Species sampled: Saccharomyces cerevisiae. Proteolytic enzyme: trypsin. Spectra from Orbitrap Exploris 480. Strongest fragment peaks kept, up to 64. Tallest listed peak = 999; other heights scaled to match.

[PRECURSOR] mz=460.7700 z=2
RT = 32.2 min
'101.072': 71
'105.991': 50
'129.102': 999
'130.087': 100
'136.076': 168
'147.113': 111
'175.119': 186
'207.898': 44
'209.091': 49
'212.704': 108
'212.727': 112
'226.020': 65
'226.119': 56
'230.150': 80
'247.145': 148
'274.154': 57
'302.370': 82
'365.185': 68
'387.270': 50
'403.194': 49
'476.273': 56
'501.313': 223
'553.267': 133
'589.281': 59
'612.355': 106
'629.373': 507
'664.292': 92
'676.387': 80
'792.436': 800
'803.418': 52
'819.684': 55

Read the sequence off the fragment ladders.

The precursor at m/z 460.7700, charge 2+, has a neutral mass of 919.525 Da.

Here is the y series, read from the C-terminus and starting from water plus a proton (19.018):
y1 175.119: +156.101 = R
y3 387.270: +212.151 = a gap that fits L/I + V (order open)
y4 501.313: +114.043 = N
y5 629.373: +128.060 = Q
y6 792.436: +163.063 = Y
The gap from the last y ion to the whole peptide (MH+) is 128.10, which corresponds to K

Combined: KYQN<212.151>R. These steps give only the mass of each gap.

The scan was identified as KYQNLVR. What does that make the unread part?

LV weighs 212.152, for the gap of 212.151.
The peptide's calculated mass is 919.524 Da.

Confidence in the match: 99%
Matched peaks: y1 +R (175.119), y3 +LV (387.270), y4 +N (501.313), y5 +Q (629.373), y6 +Y (792.436), y5-NH3 (612.355), b2-H2O (274.154), b3-NH3 (403.194), immonium Q (101.072), immonium Y (136.076)